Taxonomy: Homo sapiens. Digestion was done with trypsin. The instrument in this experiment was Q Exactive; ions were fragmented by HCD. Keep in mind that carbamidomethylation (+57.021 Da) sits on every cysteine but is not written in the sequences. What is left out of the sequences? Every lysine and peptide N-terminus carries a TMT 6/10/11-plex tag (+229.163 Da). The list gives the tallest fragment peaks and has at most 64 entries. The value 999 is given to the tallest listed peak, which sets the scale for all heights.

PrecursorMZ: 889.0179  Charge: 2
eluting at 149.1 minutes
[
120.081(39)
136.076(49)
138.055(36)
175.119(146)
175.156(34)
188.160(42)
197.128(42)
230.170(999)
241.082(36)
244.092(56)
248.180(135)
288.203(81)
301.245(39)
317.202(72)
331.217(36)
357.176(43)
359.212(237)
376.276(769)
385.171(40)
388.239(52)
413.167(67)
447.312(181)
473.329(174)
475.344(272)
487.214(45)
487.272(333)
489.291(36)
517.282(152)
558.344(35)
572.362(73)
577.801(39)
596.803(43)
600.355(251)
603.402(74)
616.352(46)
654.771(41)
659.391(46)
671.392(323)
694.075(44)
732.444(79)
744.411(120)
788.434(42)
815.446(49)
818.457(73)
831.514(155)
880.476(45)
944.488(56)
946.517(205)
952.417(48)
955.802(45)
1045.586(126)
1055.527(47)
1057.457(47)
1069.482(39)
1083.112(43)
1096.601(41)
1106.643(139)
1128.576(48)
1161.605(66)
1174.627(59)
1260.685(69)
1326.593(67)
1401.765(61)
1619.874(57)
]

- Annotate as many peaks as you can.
  376.276,y1
475.344,y2
603.402,y3
732.444,y4
831.514,y5
1106.643,y7
359.212,b1
487.272,b2
600.355,b3
671.392,b4
818.457,b5
946.517,b6
1045.586,b7
1174.627,b8
1401.765,b10
331.217,a1
572.362,a3
357.176,internal QVE
120.081,imm(F)
230.170,whole tag

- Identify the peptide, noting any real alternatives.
  #1 EQLAFQVEQVK (confident, 99%)

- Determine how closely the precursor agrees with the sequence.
  The calculated value is m/z 889.0166, and the resulting error is +1.4 ppm.

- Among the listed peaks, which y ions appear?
  y1, y2, y3, y4, y5 and y7.

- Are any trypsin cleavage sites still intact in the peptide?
  None present.

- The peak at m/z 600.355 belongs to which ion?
  The ion observed at m/z 600.355 is b3. It represents the first 3 residues (EQL), charge 1+.